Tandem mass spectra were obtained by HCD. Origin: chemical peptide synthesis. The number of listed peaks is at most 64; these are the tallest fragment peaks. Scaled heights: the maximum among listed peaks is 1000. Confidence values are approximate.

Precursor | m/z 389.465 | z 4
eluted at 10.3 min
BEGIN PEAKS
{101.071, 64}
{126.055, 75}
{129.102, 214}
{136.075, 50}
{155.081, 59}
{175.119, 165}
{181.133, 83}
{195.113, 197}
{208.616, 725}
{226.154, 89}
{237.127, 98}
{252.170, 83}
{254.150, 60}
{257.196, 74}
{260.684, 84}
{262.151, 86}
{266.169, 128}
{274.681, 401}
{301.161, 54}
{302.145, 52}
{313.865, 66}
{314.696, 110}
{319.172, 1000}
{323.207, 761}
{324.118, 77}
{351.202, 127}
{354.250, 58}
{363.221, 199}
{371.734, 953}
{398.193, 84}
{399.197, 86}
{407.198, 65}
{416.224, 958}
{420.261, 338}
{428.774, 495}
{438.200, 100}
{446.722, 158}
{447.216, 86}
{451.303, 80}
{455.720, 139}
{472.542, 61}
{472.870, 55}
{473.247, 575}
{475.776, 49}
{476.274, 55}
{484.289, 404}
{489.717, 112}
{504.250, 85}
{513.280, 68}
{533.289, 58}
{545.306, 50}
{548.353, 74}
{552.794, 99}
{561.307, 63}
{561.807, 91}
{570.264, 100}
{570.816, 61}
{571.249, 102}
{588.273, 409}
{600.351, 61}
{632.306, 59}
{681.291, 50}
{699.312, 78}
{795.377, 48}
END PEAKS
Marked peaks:
y1 +R 175.119
y2 +S 262.151
y3 +G 319.172
y4 +P 416.224
y4(2+) 208.616
y5 +G 473.247
y5(2+) 237.127
y6 +D 588.273
y8(2+) +PQ 407.198
y9(2+) +P 455.720
y10(2+) +P 504.250
b2 +KK 257.196
b2(2+) 129.102
b3 +P 354.250
b4 +P 451.303
b4(2+) 226.154
b5 +P 548.353
b5(2+) 274.681
b6(2+) +P 323.207
b7(2+) +P 371.734
b8(2+) +P 420.261
b9(2+) +Q 484.289
y3-18 301.161
y3-17 302.145
y4-17 399.197
y6-18 570.264
y6-17 571.249
y7-17 699.312
y8-18 795.377
y8-18(2+) 398.193
y9-18(2+) 446.722
b5-17(2+) 266.169
b6-17(2+) 314.696
b7-17(2+) 363.221
b9-17(2+) 475.776
b10-17(2+) 533.289
b11-18(2+) 561.307
int(GP) 155.081
int(PP) 195.113
int(PPQD) 438.200
int(PPPPQD) 632.306
imm. Q 101.071
b9-17(2+)+i 476.274
Possible sequences: {"KKPPPPPPQDGPGSR": "very strong"}
Modified residues: none | Calculated mass: 1553.8314 Da | Matched intensity: 83% | Bonds covered: 13 of 14 | Residues the ladder does not order: none